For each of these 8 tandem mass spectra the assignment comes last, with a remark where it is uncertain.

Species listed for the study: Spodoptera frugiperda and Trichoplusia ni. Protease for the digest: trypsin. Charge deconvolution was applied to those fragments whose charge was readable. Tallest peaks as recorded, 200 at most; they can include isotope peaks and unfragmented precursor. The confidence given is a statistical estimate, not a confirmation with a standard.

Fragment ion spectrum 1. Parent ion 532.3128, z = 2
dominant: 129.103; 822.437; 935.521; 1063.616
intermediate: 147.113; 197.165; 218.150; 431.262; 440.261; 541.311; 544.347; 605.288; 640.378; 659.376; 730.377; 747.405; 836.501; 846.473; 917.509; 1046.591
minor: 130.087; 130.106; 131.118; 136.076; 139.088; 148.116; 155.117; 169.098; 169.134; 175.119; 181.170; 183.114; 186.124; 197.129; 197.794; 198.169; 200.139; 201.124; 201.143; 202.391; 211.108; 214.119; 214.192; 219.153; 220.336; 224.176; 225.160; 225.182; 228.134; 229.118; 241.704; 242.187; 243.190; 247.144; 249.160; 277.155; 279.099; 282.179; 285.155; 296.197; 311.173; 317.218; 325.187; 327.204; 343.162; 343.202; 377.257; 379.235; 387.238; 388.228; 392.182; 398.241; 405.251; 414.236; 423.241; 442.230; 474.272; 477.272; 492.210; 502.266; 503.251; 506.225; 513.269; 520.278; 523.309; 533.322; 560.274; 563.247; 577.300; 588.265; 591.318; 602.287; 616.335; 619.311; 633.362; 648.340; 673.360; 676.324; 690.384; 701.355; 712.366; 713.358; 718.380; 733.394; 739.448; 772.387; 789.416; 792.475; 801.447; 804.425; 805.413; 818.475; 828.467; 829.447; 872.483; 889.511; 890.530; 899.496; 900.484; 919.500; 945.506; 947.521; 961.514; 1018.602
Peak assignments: 147.113: y1 +K, 218.150: y2 +A, 317.218: y3 +V, 431.262: y4 +N, 544.347: y5 +I, 659.376: y6 +D, 822.437: y7 +Y, 935.521: y8 +L, 242.187: b2 +KL, 405.251: b3 +Y, 520.278: b4 +D, 633.362: b5 +I, 747.405: b6 +N, 846.473: b7 +V, 917.509: b8 +A, 129.103: y1-H2O, 130.087: y1-NH3, 200.139: y2-H2O, 201.124: y2-NH3, 414.236: y4-NH3, 804.425: y7-H2O, 805.413: y7-NH3, 224.176: b2-H2O, 225.160: b2-NH3, 387.238: b3-H2O, 388.228: b3-NH3, 502.266: b4-H2O, 503.251: b4-NH3, 616.335: b5-NH3, 730.377: b6-NH3, 828.467: b7-H2O, 829.447: b7-NH3, 899.496: b8-H2O, 900.484: b8-NH3, 214.192: a2, 377.257: a3, 818.475: a7, 889.511: a8, 523.309: precursor-H2O^2, 1063.616: precursor, 186.124: int(NV-CO), 214.119: int(NV), 228.134: int(IN), 229.118: int(DI), 249.160: int(LY-CO), 277.155: int(LY), 279.099: int(YD), 285.155: int(NVA), 327.204: int(INV), 343.162: int(DIN), 392.182: int(LYD), 398.241: int(INVA), 442.230: int(DINV), 506.225: int(YDIN), 136.076: imm Y, 130.106: y1-H2O M+1, 148.116: y1 M+1, 201.143: y2-H2O M+1, 219.153: y2 M+1, 225.182: b2-H2O M+1, 243.190: b2 M+1
Top hit: KLYDINVAK [99%]
Formula: C49H82N12O14
Observed mass: 1062.611 Da

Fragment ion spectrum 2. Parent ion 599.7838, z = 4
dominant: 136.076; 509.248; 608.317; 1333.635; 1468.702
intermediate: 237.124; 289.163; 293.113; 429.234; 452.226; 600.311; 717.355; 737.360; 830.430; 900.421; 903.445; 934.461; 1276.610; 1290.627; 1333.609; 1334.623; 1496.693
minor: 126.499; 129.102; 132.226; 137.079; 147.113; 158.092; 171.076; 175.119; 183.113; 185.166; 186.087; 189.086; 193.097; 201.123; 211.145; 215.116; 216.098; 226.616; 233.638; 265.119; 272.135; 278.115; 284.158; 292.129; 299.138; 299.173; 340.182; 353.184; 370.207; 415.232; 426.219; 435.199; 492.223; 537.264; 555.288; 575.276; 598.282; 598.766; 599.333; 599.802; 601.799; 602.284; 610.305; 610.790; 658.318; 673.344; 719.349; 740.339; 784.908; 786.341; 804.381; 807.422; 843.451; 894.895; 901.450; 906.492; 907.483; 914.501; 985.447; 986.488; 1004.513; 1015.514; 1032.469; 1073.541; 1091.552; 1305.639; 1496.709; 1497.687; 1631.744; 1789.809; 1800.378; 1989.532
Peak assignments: 175.119: y1 +R, 289.163: y3 +GG, 452.226: y4 +Y, 226.616: y4^2, 509.248: y5 +G, 608.317: y6 +V, 737.360: y7 +E, 900.421: y8 +Y, 189.086: b2 +ST, 673.344: b6, 804.381: b7 +M, 903.445: b8 +V, 610.305: b11^2 +TSQ, 1276.610: b12 +G, 1333.635: b13 +G, 1496.693: b14 +Y, 894.895: b16^2 +YE, 158.092: y1-NH3, 215.116: y2-NH3, 272.135: y3-NH3, 435.199: y4-NH3, 492.223: y5-NH3, 719.349: y7-H2O, 171.076: b2-H2O, 284.158: b3-H2O, 986.488: b9-H2O, 537.264: b10-H2O^2, 658.318: b13-H2O^2, 740.339: b14-NH3^2, 1305.639: a13, 1468.702: a14, 183.113: int(VT-H2O), 186.087: int(QG), 201.123: int(VT), 211.145: int(LP), 216.098: int(SQ), 265.119: int(YE-CO), 278.115: int(GGY), 293.113: int(YE), 602.284: int(PHHMV), 136.076: imm Y, 137.079: imm Y M+1, 1497.687: b14 M+1
Top hit: STLPHHMVTSQGGYYEVGYGGR [99%]
Formula: C105H154N30O33S
Observed mass: 2395.106 Da

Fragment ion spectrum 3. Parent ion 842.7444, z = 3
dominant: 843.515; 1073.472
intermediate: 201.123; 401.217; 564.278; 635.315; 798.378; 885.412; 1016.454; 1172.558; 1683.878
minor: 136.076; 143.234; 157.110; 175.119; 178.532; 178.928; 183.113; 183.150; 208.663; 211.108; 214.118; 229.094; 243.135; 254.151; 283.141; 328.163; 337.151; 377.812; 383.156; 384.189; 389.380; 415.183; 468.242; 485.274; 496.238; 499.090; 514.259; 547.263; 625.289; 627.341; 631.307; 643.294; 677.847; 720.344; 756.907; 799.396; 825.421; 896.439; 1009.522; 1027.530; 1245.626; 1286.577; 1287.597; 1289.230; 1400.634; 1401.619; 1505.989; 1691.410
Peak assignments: 175.119: y1 +R, 401.217: y3 +PE, 564.278: y4 +Y, 635.315: y5 +A, 798.378: y6 +Y, 885.412: y7 +S, 1016.454: y8 +M, 1073.472: y9 +G, 1286.577: y11 +NV, 1400.634: y12 +N, 643.294: b6, 1027.530: b10, 157.110: y1-H2O, 384.189: y3-NH3, 211.108: b2-H2O, 383.156: b4-H2O, 496.238: b5-H2O, 625.289: b6-H2O, 896.439: b9-H2O, 1009.522: b10-H2O, 201.123: a2, 214.118: int(VN), 229.094: int(NN), 243.135: int(LE), 328.163: int(VNN), 415.183: int(GDLE), 136.076: imm Y
Top hit: EVGDLEIGTLVNNVGMSYAYPER [99%]
Formula: C110H172N28O38S
Observed mass: 2525.211 Da

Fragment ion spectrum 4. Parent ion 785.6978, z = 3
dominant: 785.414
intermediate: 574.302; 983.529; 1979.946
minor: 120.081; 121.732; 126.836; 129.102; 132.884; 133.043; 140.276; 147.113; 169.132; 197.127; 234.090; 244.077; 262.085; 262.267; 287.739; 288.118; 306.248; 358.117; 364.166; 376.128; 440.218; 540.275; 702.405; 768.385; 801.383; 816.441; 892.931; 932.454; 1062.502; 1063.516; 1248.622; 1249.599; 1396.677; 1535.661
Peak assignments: 147.113: y1 +K, 364.166: y3 +C[+57.0215]G, 574.302: y5 +PL, 702.405: y6 +K, 816.441: y7 +N, 1062.502: y9 +MD, 1248.622: y11 +SV, 1979.946: y18, 262.085: b2 +C[+57.0215]T, 376.128: b3 +N, 129.102: y1-H2O, 244.077: b2-H2O, 358.117: b3-H2O, 133.043: a1, 234.090: a2, 169.132: int(PV-CO), 197.127: int(PV), 288.118: int(TDA), 120.081: imm F
Top hit: C[+57.0215]TNPVTDATFSVMDNKPLC[+57.0215]GK [90%]
Formula: C98H159N27O34S3
Observed mass: 2354.072 Da

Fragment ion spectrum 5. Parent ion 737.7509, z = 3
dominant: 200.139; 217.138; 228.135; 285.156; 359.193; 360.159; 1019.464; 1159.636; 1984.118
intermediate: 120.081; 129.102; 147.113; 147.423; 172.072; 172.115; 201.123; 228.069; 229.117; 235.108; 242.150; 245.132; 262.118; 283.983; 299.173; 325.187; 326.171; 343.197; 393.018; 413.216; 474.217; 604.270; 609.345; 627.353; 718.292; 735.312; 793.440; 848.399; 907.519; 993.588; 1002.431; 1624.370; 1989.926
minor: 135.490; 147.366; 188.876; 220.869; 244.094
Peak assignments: 147.113: y1 +K, 359.193: y3 +PD, 474.217: y4 +D, 1159.636: y10, 907.519: y16^2, 1984.118: y18 +GL, 228.135: b2 +NL, 285.156: b3 +G, 129.102: y1-H2O, 200.139: a2, 201.123: int(LD-CO), 229.117: int(LD), 299.173: int(IAN)
Top hit: NLGLDIANLKPALYLKDPDK [90%]
Formula: C101H167N25O30
Observed mass: 2210.231 Da

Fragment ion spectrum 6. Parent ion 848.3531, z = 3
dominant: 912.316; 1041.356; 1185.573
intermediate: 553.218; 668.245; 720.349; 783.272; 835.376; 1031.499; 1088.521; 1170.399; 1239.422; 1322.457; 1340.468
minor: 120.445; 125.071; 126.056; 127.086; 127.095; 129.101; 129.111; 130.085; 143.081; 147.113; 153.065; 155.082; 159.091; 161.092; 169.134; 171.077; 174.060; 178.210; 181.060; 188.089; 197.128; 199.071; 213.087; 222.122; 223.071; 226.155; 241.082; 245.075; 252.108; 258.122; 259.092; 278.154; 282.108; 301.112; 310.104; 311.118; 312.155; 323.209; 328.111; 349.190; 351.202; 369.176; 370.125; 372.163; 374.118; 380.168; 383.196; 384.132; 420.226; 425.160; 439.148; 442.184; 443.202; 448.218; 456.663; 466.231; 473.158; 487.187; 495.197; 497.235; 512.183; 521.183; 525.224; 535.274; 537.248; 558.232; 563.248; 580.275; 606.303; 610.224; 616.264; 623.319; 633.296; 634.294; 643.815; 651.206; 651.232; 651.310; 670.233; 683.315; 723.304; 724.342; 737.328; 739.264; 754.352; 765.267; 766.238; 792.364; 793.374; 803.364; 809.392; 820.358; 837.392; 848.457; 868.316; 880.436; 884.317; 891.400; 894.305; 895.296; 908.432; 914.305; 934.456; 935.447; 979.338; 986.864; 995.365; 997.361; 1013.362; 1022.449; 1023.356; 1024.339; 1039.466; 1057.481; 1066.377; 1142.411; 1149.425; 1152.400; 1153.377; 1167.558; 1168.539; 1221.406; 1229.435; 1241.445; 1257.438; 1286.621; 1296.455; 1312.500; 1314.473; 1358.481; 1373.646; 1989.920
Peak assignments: 147.113: y1 +K, 278.154: y2 +M, 349.190: y3 +A, 535.274: y4 +W, 606.303: y5 +A, 720.349: y6 +N, 835.376: y7 +D, 1031.499: y9 +PV, 1088.521: y10 +G, 1185.573: y11 +P, 1286.621: y12 +T, 643.815: y12^2, 1373.646: y13 +S, 174.060: b1 +[+42.0106]-M, 311.118: b2 +H, 425.160: b3 +N, 213.087: b3^2, 553.218: b4 +Q, 668.245: b5 +D, 783.272: b6 +D, 912.316: b7 +E, 456.663: b7^2, 1041.356: b8 +E, 521.183: b8^2, 1170.399: b9 +E, 1257.438: b10 +S, 1358.481: b11 +T, 129.101: y1-H2O, 130.085: y1-NH3, 1167.558: y11-H2O, 1168.539: y11-NH3, 765.267: b6-H2O, 894.305: b7-H2O, 895.296: b7-NH3, 1023.356: b8-H2O, 1024.339: b8-NH3, 512.183: b8-H2O^2, 1152.400: b9-H2O, 1153.377: b9-NH3, 1239.422: b10-H2O, 1340.468: b11-H2O, 525.224: a4, 884.317: a7, 1013.362: a8, 1142.411: a9, 1229.435: a10, 127.086: int(PG-CO), 155.082: int(PG), 169.134: int(PV-CO), 197.128: int(PV), 241.082: int(EE-H2O), 245.075: int(DE), 252.108: int(HN), 258.122: int(AW), 259.092: int(EE), 301.112: int(DNA), 312.155: int(PVD), 351.202: int(PGPV), 369.176: int(GPVD), 374.118: int(DEE), 380.168: int(HNQ), 443.202: int(NAWA), 466.231: int(PGPVD), 495.197: int(HNQD), 497.235: int(PVDNA), 580.275: int(PGPVDN), 683.315: int(PVDNAW), 159.091: imm W
Top hit: [+42.0106]-MHNQDDEEESTPGPVDNAWAMK [99%]
Formula: C105H155N29O41S2
Observed mass: 2542.037 Da

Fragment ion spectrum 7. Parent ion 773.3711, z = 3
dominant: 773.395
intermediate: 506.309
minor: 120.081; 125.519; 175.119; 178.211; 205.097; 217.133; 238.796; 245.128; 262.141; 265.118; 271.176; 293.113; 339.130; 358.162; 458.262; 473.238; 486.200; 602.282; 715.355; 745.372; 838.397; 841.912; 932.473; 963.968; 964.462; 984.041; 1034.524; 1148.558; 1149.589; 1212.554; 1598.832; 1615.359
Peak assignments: 175.119: y1 +R, 838.397: y6, 1212.554: y9 +NLM[+15.9949], 841.912: y13^2, 963.968: y15^2 +PF, 293.113: b2 +EY, 1034.524: y8-CH4SO, 265.118: a2, 358.162: int(LDE), 473.238: int(PFLD), 602.282: int(PFLDE), 120.081: imm F, 964.462: y15^2 M+1
Top hit: EYVPFLDELNLM[+15.9949]EENYKR [90%]
Formula: C104H156N24O34S
Observed mass: 2317.091 Da

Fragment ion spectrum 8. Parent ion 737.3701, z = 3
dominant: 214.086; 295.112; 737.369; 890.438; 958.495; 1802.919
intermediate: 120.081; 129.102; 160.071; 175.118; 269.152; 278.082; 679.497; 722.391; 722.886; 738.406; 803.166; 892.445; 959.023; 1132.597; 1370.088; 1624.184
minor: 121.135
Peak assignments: 890.438: y10, 1132.597: y12 +NK, 722.391: y15^2 +PTL, 1802.919: y19, 958.495: y20^2 +I, 295.112: b2 +FM[+15.9949], 129.102: y1-H2O, 737.369: precursor^3, 120.081: imm F, 722.886: y15^2 M+1
Top hit: FM[+15.9949]ISASNPTLNKPATAAGGSMK [60%]
Observed mass: 2209.088 Da